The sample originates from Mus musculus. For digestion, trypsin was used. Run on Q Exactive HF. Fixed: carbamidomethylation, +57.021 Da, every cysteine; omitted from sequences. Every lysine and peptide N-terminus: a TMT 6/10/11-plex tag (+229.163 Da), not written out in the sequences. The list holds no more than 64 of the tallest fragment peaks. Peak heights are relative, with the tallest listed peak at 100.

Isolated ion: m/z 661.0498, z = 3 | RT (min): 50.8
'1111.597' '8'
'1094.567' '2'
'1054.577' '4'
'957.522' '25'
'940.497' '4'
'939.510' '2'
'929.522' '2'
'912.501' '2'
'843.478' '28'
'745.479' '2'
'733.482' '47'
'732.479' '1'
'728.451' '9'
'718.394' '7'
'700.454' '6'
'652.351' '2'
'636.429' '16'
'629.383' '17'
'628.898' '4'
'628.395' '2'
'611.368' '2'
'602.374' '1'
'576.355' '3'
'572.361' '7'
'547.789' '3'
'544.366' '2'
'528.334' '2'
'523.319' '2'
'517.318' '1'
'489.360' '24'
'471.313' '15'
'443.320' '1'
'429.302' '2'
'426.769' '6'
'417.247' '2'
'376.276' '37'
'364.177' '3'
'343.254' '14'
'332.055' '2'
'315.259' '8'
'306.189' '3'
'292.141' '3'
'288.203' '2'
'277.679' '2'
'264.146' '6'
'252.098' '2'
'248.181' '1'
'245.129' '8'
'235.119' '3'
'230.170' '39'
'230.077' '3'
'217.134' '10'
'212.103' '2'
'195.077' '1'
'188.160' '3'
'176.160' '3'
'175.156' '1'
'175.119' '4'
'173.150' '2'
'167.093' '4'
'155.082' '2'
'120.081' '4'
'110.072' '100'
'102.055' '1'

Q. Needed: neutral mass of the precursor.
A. By the relation M = (m/z − 1.00728) × 3, M is 1980.128 Da.

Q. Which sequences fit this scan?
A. IQTGVDNPGHPFIK (confidence 0.99)

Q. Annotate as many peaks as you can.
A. 110.072 immonium H, 120.081 immonium F, 155.082 int(PG), 212.103 int(NP), 217.134 int(PF-28), 230.077 int(DN), 230.170 tag ion, 235.119 int(HP), 245.129 int(PF), 292.141 int(PGH), 315.259 a1, 343.254 b1, 376.276 y1, 443.320 a2, 471.313 b2, 489.360 y2, 544.366 a3, 572.361 b3, 611.368 b4-18, 629.383 b4, 636.429 y3, 700.454 a5, 728.451 b5, 733.482 y4, 843.478 b6, 929.522 a7, 939.510 b7-18, 940.497 b7-17, 957.522 b7, 1054.577 b8, 1094.567 b9-17, 1111.597 b9

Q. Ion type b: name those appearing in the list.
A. b1, b2, b3, b4, b5, b6, b7, b8 and b9.

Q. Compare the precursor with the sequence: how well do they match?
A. The calculated value is m/z 661.0472, and the resulting error is +3.9 ppm.

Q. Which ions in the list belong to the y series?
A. y1, y2, y3 and y4.

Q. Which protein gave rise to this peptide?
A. Creatine kinase S-type, mitochondrial (Ckmt2, Q6P8J7), residues 91 to 104; it is shared, with other genes numbering 1.